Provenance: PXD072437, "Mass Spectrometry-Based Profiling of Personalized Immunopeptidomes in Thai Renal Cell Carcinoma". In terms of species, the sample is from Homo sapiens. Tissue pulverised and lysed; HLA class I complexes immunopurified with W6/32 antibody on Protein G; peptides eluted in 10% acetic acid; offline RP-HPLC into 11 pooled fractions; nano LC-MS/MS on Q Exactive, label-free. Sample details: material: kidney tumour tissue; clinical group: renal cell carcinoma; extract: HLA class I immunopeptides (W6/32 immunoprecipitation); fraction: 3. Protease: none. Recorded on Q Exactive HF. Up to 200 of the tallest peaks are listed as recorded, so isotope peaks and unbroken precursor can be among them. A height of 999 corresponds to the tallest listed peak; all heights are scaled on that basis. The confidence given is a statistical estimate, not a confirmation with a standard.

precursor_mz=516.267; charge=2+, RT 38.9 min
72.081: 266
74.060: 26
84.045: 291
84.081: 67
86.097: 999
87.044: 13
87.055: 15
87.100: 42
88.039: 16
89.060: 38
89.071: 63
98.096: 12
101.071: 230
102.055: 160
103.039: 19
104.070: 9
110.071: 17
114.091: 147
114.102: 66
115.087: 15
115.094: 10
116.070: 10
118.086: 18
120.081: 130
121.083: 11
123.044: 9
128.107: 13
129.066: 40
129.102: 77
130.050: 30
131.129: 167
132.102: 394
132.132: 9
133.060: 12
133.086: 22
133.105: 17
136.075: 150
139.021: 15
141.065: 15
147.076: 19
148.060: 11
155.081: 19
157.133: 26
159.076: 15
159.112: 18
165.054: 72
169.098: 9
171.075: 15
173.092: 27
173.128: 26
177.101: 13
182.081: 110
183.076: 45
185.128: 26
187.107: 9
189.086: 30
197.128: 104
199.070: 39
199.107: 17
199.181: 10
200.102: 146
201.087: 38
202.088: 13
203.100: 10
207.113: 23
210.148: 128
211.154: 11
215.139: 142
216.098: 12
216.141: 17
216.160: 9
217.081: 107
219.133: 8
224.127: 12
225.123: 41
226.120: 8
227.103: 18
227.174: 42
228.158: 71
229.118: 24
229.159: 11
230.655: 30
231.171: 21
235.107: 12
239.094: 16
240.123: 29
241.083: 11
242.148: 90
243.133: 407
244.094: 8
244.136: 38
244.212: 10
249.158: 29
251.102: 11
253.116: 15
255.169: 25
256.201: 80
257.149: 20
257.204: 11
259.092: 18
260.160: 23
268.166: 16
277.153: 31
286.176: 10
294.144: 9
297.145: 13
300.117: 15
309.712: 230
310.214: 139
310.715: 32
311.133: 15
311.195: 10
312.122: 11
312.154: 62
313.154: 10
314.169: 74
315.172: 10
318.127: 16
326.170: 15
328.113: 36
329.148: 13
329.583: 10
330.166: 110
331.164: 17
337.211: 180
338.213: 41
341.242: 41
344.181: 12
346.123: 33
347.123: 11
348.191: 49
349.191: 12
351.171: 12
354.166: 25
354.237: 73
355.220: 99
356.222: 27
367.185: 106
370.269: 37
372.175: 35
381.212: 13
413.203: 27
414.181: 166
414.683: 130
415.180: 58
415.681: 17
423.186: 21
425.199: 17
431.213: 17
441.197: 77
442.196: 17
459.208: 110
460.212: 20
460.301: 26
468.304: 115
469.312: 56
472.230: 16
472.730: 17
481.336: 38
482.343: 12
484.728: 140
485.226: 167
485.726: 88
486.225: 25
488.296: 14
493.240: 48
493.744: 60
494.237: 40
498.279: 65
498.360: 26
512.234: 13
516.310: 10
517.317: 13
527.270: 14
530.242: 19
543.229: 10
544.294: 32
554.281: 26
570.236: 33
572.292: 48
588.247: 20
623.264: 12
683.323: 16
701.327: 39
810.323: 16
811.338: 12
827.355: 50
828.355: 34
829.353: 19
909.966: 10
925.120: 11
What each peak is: 84.045 (E-18 immonium), 86.097 (L/I immonium), 87.100 (L/I immonium+i), 101.071 (Q immonium), 102.055 (E immonium), 114.091 (y(1)-18), 115.094 (y(1)-18+i), 132.102 (y(1)), 215.139 (a(2)), 216.141 (a(2)+i), 225.123 (b(2)-18), 242.148 (y(2)-18), 243.133 (b(2)), 244.136 (b(2)+i), 260.160 (y(2)), 312.154 (b(3)-18), 313.154 (b(3)-18+i), 314.169 (y(3)-17), 315.172 (y(3)-17+i), 328.113 (ESE-18 internal), 330.166 (b(3)), 346.123 (ESE internal), 347.123 (ESE internal+i), 354.166 (ELE-18 internal), 372.175 (ELE internal), 431.213 (a(4)), 441.197 (b(4)-18), 442.196 (b(4)-18+i), 459.208 (b(4)), 460.212 (b(4)+i), 544.294 (a(5)), 554.281 (b(5)-18), 572.292 (b(5)), 683.323 (b(6)-18), 701.327 (b(6))
Possible peptides:
- LESELEAQL (confident)
Molecular formula: C44H74N10O18 | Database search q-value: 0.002 | Observed mass: 1030.519 Da | Residues whose order the peaks leave open: L1-E2